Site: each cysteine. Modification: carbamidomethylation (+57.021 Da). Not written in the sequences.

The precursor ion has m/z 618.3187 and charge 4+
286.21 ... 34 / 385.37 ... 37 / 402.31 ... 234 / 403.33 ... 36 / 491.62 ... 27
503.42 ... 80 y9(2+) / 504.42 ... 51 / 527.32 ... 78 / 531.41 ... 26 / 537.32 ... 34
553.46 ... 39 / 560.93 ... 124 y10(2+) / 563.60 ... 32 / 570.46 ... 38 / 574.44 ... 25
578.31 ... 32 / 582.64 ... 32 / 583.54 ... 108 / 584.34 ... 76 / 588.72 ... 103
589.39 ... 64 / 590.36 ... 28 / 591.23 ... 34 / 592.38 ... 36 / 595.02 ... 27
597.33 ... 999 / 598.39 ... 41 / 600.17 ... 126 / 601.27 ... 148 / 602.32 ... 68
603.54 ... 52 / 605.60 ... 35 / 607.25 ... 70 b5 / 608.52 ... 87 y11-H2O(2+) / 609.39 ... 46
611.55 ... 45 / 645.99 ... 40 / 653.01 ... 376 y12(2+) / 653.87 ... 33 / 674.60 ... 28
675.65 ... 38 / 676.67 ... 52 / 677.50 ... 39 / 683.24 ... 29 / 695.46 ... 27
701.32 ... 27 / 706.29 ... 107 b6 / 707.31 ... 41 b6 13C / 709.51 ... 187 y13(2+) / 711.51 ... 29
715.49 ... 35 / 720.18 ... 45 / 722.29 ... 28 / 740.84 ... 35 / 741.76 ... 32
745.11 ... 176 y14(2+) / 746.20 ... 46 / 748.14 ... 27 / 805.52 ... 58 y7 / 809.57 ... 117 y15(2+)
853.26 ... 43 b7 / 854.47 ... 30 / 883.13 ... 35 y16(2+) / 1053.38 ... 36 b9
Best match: KSDFEVFEALALDSLNTNSNKK
Reliability: 90%
Error: +2.8 ppm | Matched intensity: 31% | Precursor neutral mass: 2469.246 Da | Order not fixed by the main ion series: K1-E5, A11-L12, S14-L15, N16-K22

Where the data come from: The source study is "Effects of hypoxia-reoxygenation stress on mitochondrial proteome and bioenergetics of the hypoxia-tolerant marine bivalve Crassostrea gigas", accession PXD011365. Organism: Magallana gigas. Recorded for this sample: material: gill mitochondria; extract: phosphoprotein-enriched mitochondrial proteins. Digestion enzyme: trypsin. MS2 resolution: low (0.5 m/z tolerance).